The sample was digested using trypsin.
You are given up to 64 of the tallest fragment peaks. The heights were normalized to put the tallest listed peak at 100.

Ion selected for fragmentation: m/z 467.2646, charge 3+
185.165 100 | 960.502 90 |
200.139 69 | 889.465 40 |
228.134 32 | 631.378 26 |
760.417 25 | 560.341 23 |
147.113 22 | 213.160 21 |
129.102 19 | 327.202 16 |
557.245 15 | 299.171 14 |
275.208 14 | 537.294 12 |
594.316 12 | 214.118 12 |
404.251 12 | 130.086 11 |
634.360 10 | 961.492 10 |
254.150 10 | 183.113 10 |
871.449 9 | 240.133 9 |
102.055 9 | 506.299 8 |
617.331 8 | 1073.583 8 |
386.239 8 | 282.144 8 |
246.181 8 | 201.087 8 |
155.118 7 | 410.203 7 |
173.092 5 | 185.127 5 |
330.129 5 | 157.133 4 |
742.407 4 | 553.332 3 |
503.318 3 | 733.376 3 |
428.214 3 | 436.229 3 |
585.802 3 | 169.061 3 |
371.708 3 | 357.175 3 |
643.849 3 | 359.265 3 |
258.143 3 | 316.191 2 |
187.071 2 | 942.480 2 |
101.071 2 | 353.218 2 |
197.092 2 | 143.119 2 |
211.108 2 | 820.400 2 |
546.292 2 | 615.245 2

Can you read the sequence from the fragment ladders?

Taking the precursor at m/z 467.2646 with its charge of 3+, we get a neutral mass of 1398.772 Da.

y-ion series, C-terminus onward, starting at 19.018 (water plus a proton):
y1 147.113: +128.095 = K
y2 275.208: +128.095 = K
y3 404.251: +129.043 = E
y4 503.318: +99.067 = V
y5 560.341: +57.023 = G
y6 631.378: +71.037 = A
y7 760.417: +129.039 = E
y8 889.465: +129.048 = E
y9 960.502: +71.037 = A
y10 1073.583: +113.081 = L/I
From the last y ion up to MH+: 326.20 = unidentified residues

b ladder, starting at 1.007 for a proton, read from the N-terminus:
b2 213.160: +212.153 = a gap that could be L/I + V
b3 327.202: +114.042 = N

Sequence with mass gaps: <212.153>NLAEEAGVEKK. L stands for leucine or isoleucine, which have the same mass.

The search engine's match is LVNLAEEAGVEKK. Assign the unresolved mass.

LV weighs 212.152, for the gap of 212.153.
Whole peptide: calculated 1398.772 Da, measured 1398.772.

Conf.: 0.99
Fragment matches: 147.113 -> y(1) +K, 275.208 -> y(2) +K, 404.251 -> y(3) +E, 503.318 -> y(4) +V, 560.341 -> y(5) +G, 631.378 -> y(6) +A, 316.191 -> y(6)++, 760.417 -> y(7) +E, 889.465 -> y(8) +E, 960.502 -> y(9) +A, 1073.583 -> y(10) +L, 537.294 -> y(10)++, 594.316 -> y(11)++ +N, 643.849 -> y(12)++ +V, 213.160 -> b(2) +LV, 327.202 -> b(3) +N, 129.102 -> y(1)-H2O, 130.086 -> y(1)-NH3, 386.239 -> y(3)-H2O, 742.407 -> y(7)-H2O, 371.708 -> y(7)-H2O++, 871.449 -> y(8)-H2O, 436.229 -> y(8)-H2O++, 942.480 -> y(9)-H2O, 585.802 -> y(11)-NH3++, 185.165 -> a(2), 157.133 -> internal LA-CO, 173.092 -> internal AE-CO, 185.127 -> internal LA, 200.139 -> internal NL-CO, 201.087 -> internal AE, 214.118 -> internal VN, 228.134 -> internal NL, 240.133 -> internal EK-H2O, 258.143 -> internal EK, 299.171 -> internal NLA, 330.129 -> internal AEE, 357.175 -> internal EAGV, 102.055 -> imm. E
Apparently also in the isolation window: EGIQM[Oxidation]IVK, charge 2, m/z 467.26; its peaks: 187.071 -> b(2), 246.181 -> y(2), 359.265 -> y(3), 428.214 -> b(4), 506.299 -> y(4), 634.360 -> y(5)